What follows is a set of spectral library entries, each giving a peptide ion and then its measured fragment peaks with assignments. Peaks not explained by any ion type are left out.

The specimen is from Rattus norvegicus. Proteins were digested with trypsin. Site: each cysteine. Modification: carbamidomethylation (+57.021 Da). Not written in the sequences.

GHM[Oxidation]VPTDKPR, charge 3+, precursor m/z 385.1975
84.08	443	K-NH3 immonium
110.07	369	H immonium
167.09	455	a2+
175.12	503	y1+
195.09	962	b2+
272.17	782	y2+
278.12	386	b3-CH4SO+
342.12	763	b3+
357.20	719	y6++
400.27	999	y3+
441.19	460	b4+
515.29	581	y4+
616.34	632	y5+
713.39	873	y6+
Assignment confidence: 0.99